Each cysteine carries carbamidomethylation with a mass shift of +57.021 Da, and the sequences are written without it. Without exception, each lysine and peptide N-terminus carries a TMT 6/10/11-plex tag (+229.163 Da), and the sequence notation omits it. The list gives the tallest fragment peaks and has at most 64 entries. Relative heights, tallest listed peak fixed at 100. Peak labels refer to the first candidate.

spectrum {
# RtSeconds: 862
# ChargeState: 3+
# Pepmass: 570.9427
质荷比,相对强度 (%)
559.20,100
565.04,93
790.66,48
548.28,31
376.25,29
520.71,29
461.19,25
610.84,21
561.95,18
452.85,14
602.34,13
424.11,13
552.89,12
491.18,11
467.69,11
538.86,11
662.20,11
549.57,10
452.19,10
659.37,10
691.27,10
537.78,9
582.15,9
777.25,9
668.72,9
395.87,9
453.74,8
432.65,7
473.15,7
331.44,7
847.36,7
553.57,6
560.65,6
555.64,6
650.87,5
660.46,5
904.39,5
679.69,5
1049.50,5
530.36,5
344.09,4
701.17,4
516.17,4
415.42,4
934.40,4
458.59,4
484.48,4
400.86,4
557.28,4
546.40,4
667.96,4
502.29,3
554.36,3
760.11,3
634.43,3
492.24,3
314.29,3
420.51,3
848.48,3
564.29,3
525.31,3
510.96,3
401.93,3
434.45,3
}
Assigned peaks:
m/z 565.04: parent-H2O+++
m/z 548.28: y3
m/z 376.25: y1
m/z 461.19: y7++
m/z 610.84: b11++
m/z 491.18: y2
m/z 467.69: b8++
m/z 662.20: y4
m/z 452.19: y7-H2O++
m/z 659.37: b12-H2O++
m/z 691.27: b5
m/z 582.15: b10++
m/z 777.25: y5
m/z 668.72: b12++
m/z 395.87: b6++
m/z 432.65: y6++
m/z 847.36: b7
m/z 1049.50: b9
m/z 934.40: b8
m/z 634.43: b4
m/z 492.24: y2 M+1
m/z 848.48: b7 M+1
m/z 525.31: b9++
m/z 510.96: y8++
Possible peptides: {"DSDSGVGSDNGDK": "very high"}
Molecular formula: C62[13C]8H113N17[15N]2O30; Calculated monoisotopic mass: 1709.8110 Da; Precursor error: -2.8 ppm; Backbone bonds with an ion: 9 of 12; Precursor neutral mass: 1709.806 Da

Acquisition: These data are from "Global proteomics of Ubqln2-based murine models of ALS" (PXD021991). The study covers Homo sapiens and Mus musculus. The sample: material: hippocampus; tmt channels: Ubqln2 knockout and wild type littermates mixed; method: TMT10-plex SPS-MS3, Orbitrap Fusion; fraction: 4. Digestion enzyme: trypsin. Precursors were fragmented using CID. Fragment m/z values are accurate only to about 0.5.